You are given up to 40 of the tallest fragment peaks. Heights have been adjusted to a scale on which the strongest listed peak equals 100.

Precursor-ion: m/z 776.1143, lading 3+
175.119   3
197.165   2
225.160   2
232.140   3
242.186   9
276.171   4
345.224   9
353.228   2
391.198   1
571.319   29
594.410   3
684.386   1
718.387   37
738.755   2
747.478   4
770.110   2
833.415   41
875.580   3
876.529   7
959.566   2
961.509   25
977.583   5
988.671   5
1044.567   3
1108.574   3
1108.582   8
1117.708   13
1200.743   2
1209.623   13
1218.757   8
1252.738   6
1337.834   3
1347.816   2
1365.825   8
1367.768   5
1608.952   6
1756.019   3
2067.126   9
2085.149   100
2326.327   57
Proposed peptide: IKPVRPLAIETFKDFPEIGR
Posterior probability: 99%
Modified residues: none
Monoisotopic mass: 2325.3209 Da
Precursor error: +0.1 ppm
Matched intensity: 91%
Bonds covered: 13 of 19
From protein: Elongation factor 1-alpha (ef1a, A0A060HQ54)
Residues: 391-410
Stretches of unproven order: I1-K2, P3-R5, P6-A8, P16-E17
Matched peaks: 2085.149 y18 | 2326.327 precursor | 833.415 y7 | 718.387 y6 | 571.319 y5 | 961.509 y8 | 1117.708 b10 | 1209.623 y10 | 345.224 y3 | 242.186 b2 | 2067.126 y18-H2O | 1365.825 b12 | 1108.582 y9 | 1218.757 b11 | 1608.952 b14 | 988.671 b9 | 276.171 int(FK) | 1756.019 b15 | 875.580 b8 | 1337.834 a12 | 232.140 y2 | 594.410 b5 | 175.119 y1 | 353.228 int(PVR) | 1200.743 b11-H2O | 770.110 precursor-H2O³⁺ | 225.160 b2-NH3 | 1347.816 b12-H2O | 391.198 int(FKD)

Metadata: The origin of the sample is Nitrososphaera viennensis EN76. The sample: strain: EN76; material: cells; treatment: copper limitation (TETA chelator); time: 13 days; extract: TRIzol protein extract. Digestion was done with trypsin. Instrument = Q Exactive Plus. The software merged each recognised isotope cluster into one peak at charge 1.